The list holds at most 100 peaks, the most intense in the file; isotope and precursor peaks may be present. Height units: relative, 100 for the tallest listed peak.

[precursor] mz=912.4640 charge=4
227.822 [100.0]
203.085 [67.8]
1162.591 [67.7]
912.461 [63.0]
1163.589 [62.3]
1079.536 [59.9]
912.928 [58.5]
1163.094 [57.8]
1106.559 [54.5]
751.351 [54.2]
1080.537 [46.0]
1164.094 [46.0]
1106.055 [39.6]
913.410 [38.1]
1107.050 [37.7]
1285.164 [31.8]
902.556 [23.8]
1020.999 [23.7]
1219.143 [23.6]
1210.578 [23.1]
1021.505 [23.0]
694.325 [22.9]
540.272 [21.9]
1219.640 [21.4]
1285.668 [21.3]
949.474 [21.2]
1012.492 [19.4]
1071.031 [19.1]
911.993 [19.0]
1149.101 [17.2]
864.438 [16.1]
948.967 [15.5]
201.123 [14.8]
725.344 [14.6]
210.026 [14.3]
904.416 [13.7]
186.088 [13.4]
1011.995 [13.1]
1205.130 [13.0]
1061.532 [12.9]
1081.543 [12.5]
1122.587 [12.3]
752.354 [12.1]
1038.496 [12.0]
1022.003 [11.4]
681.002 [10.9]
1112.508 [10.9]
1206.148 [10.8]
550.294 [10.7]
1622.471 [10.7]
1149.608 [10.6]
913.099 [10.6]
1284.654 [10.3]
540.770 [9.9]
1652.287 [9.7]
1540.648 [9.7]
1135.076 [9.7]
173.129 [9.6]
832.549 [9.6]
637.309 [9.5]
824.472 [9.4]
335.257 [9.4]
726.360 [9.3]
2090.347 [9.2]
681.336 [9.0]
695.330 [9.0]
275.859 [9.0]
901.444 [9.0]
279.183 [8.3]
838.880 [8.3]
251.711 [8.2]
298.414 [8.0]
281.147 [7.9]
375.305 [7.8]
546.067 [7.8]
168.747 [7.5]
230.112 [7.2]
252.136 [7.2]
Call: LRQQMQGTGVEVSRNPDGSVALIMPGSITFDTNK (0.60); anything else (0.40)
Interpreted peaks:
y4-H2O++	230.112
y10++	540.272
y10++ isotope	540.770
b19+++	681.002
b19+++ isotope	681.336
y6+	725.344
parent++++	912.461
b17++	948.967
b17++ isotope	949.474
b19-H2O++	1011.995
b19-NH3++	1012.492
b19++	1020.999
b19++ isotope	1021.505
b19++ 2nd isotope	1022.003
y10-H2O+	1061.532
y10+	1079.536
y10+ isotope	1080.537
y10+ 2nd isotope	1081.543
b21++	1106.055
b21++ isotope	1106.559
b22++	1162.591
b22++ isotope	1163.094
b22++ 2nd isotope	1163.589
b22++ 3rd isotope	1164.094
y11+	1210.578
b23++	1219.143
b23++ isotope	1219.640
b24++	1284.654

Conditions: Digested with trypsin. Instrument for these spectra: Orbitrap Exploris 240.